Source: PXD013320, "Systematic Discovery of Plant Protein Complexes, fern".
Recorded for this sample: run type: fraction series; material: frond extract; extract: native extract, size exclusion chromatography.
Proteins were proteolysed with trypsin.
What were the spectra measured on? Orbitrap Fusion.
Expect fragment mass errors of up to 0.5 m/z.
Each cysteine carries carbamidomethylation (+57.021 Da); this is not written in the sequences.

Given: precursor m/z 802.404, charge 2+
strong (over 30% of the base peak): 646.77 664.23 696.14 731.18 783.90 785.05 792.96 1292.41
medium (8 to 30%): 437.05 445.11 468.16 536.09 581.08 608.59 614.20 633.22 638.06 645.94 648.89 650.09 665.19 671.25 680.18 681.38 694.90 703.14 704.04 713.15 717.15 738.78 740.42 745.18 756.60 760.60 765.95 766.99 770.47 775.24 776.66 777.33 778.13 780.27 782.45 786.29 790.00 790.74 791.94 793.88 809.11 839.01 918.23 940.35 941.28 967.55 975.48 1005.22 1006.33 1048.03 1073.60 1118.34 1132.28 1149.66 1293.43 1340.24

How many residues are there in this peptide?
14 residues.

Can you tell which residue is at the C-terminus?
Arginine [R].

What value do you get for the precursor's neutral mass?
With 1.00728 as the proton mass, (m/z − 1.00728) × 2 = 1602.793 Da.

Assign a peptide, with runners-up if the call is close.
ELAGDLDLIQVM(+15.99)DR (prob. 99%)

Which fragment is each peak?
437.05 is y3 | 536.09 is y4 | 664.23 is y5 | 777.33 is y6 | 1118.34 is y9 | 645.94 is y11++ | 940.35 is b9 | 468.16 is b5-H2O | 581.08 is b6-H2O | 696.14 is b7-H2O | 792.96 is precursor-H2O++ | 665.19 is y5 isotope | 778.13 is y6 isotope | 941.28 is b9 isotope

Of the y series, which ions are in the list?
y3, y4, y5, y6, y9 and y11.

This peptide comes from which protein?
ABC transporter domain-containing protein (KP509_05G080200, A0A8T2UVI5), residues 208 to 221.

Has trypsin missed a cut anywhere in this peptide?
None present.

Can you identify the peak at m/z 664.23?
m/z 664.23 is labelled y5, which refers to the last 5 residues (QVMDR), charge 1+.